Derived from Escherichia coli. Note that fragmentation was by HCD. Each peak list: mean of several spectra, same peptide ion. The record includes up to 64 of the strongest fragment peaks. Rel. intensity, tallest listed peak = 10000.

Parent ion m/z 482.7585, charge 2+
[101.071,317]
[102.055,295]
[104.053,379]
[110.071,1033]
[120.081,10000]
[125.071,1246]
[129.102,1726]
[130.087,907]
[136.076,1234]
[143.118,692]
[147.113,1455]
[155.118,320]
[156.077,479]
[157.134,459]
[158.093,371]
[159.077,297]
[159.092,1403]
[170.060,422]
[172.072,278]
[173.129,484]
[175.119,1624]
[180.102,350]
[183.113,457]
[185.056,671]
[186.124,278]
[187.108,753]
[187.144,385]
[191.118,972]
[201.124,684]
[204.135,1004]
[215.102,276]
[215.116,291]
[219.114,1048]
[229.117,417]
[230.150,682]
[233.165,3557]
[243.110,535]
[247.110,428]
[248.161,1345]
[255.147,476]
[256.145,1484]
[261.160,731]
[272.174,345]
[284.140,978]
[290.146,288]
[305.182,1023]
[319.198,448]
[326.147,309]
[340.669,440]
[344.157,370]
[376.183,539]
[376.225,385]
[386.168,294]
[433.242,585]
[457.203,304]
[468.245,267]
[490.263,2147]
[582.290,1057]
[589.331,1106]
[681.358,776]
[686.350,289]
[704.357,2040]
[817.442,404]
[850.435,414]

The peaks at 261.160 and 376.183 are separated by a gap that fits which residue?
The separation is 115.023, consistent with aspartate (D) at residue mass 115.027.

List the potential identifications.
FLDVGGGATK (confidence 0.99)

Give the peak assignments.
120.081 immonium F, 129.102 y(1)-H2O, 130.087 y(1)-NH3, 147.113 y(1), 172.072 int(GGG), 187.108 int(DV-CO), 201.124 int(LD-CO), 215.102 int(DV), 229.117 int(LD), 230.150 y(2)-H2O, 233.165 a(2), 243.110 int(GGGA), 248.161 y(2), 261.160 b(2), 319.198 y(3), 376.183 b(3), 433.242 y(5), 490.263 y(6), 589.331 y(7), 686.350 y(8)-H2O, 704.357 y(8), 817.442 y(9)